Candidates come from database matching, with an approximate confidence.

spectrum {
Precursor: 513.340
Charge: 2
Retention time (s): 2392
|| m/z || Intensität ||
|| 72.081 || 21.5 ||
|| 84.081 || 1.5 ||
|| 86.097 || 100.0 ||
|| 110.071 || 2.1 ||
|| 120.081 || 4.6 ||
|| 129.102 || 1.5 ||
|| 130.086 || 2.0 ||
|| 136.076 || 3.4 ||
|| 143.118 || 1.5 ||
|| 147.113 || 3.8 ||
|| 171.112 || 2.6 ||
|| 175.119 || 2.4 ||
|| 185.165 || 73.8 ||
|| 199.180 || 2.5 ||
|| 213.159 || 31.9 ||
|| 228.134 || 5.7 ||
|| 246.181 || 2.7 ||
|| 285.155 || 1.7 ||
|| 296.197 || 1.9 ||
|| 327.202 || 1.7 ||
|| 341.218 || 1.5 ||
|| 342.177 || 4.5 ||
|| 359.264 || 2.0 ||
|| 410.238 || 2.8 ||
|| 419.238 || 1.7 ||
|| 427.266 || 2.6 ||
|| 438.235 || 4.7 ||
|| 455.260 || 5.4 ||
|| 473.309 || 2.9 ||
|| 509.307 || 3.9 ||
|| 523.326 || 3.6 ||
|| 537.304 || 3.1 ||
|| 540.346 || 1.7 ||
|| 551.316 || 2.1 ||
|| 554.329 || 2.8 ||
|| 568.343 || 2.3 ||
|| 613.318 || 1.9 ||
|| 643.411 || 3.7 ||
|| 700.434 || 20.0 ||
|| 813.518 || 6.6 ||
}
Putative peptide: LVIGGLNLVK - 99%
Mods: none
Chemical formula: C48H88N12O12
Matched intensity: 84%
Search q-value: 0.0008
Residues the ladder does not order: L1-V2, G5-L6
Peak annotations:
imm V 72.081
imm K-NH3 84.081
imm L/I 86.097
y1-H2O 129.102
y1-NH3 130.086
internal IG-CO 143.118
y1 147.113
internal IG 171.112
a2 185.165
b2 213.159
internal LN 228.134
y2 246.181
internal GLN 285.155
internal NLV 327.202
internal LNL 341.218
internal GGLN 342.177
y3 359.264
y4 473.309
y6 643.411
y7 700.434
y8 813.518

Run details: Digestion of the proteins employed trypsin. Spectra were acquired on Q Exactive.